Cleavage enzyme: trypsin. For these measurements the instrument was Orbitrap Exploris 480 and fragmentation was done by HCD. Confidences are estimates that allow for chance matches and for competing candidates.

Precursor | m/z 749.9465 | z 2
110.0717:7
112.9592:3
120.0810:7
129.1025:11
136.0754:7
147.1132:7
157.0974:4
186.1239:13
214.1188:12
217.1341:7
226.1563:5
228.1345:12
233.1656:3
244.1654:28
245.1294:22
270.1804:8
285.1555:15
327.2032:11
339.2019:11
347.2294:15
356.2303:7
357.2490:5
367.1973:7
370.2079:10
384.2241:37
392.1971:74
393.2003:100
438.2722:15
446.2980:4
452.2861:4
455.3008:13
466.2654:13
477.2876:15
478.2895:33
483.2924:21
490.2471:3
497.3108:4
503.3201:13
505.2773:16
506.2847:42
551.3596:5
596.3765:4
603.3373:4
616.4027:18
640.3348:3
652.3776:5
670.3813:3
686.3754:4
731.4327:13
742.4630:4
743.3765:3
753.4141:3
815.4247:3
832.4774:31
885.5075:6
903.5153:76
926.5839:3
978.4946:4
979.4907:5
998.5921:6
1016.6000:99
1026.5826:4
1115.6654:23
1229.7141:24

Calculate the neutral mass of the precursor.
1497.878 Da, found by subtracting 1.00728 from the m/z and multiplying the difference by 2.

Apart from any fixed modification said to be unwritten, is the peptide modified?
Modifications to report: none.

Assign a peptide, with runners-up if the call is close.
VGINVLATDIGVTVK, probability 0.99

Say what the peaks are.
a2 129.1025
y1 147.1132
b2 157.0974
int NV-CO 186.1239
int NV 214.1188
int IN 228.1345
b3 270.1804
int GIN 285.1555
int INV 327.2032
y3 347.2294
a4 356.2303
b4-NH3 367.1973
b4 384.2241
y4 446.2980
a5 455.3008
b5-NH3 466.2654
b5 483.2924
y5 503.3201
b6 596.3765
y6 616.4027
y7 731.4327
y8 832.4774
y9-H2O 885.5075
y9 903.5153
y10-H2O 998.5921
y10 1016.6000
y11 1115.6654
y12 1229.7141

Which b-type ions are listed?
b2, b3, b4, b5 and b6.

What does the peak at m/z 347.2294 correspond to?
You are looking at y3 at m/z 347.2294, which corresponds to the last 3 residues (TVK), charge 1+.